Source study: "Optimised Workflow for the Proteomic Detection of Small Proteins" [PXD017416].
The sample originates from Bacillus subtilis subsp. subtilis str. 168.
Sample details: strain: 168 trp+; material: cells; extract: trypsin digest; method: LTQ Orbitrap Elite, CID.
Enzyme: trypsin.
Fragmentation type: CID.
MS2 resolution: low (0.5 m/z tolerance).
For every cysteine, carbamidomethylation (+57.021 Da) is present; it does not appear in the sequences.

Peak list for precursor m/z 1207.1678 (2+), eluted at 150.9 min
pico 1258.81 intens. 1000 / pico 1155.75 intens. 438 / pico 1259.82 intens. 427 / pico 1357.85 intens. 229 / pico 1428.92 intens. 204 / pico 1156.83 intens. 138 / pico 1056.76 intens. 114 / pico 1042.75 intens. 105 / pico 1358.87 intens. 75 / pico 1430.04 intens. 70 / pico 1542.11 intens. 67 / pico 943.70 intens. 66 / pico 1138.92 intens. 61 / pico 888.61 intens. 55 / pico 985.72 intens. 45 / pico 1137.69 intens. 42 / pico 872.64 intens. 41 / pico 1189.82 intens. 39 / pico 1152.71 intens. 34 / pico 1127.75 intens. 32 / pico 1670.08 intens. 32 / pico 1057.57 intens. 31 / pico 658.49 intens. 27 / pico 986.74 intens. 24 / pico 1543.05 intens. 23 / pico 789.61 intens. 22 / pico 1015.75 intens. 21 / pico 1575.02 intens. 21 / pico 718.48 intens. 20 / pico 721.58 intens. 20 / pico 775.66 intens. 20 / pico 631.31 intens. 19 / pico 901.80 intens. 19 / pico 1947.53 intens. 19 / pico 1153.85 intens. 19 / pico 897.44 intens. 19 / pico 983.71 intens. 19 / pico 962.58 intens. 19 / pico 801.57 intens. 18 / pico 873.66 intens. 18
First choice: LPAVSFEQLAVPEALNIVFMPK - 0.60
Fragment ions:
* 872.64 = b8
* 873.66 = b8 iso1
* 943.70 = y8-H2O
* 985.72 = b9
* 986.74 = b9 iso1
* 1015.75 = y9-NH3
* 1056.76 = b10
* 1057.57 = b10 iso1
* 1127.75 = a11
* 1137.69 = b11-H2O
* 1155.75 = b11
* 1156.83 = b11 iso1
* 1258.81 = y11
* 1259.82 = y11 iso1
* 1357.85 = y12
* 1358.87 = y12 iso1
* 1428.92 = y13
* 1430.04 = y13 iso1
* 1542.11 = y14
* 1543.05 = y14 iso1
* 1670.08 = y15